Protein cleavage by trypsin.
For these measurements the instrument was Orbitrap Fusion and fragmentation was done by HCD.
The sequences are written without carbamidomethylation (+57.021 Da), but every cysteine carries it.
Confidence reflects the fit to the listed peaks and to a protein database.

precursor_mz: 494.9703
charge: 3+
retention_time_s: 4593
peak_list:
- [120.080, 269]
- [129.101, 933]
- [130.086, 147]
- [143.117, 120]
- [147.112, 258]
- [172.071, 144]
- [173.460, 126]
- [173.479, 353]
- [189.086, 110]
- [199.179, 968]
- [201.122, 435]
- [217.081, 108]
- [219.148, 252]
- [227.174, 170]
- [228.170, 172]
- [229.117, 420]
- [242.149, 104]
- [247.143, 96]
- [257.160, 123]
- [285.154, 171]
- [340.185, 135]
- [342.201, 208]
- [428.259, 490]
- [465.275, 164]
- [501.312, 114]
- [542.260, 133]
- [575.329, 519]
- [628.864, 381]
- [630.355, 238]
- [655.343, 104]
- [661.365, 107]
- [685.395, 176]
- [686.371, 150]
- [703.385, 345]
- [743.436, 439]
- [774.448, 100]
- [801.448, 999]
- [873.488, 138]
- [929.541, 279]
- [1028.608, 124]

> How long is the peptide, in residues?
Residues: 13.

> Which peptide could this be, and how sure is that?
LLDIVKPEIMALK, 99%

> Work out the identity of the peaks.
147.112 [y1 +K]; 801.448 [y7]; 929.541 [y8 +K]; 465.275 [y8^2]; 1028.608 [y9 +V]; 628.864 [y11^2 +DI]; 227.174 [b2 +LL]; 342.201 [b3 +D]; 129.101 [y1-H2O]; 130.086 [y1-NH3]; 199.179 [a2]; 340.185 [int PEI]; 542.260 [int PEIMA]; 655.343 [int PEIMAL]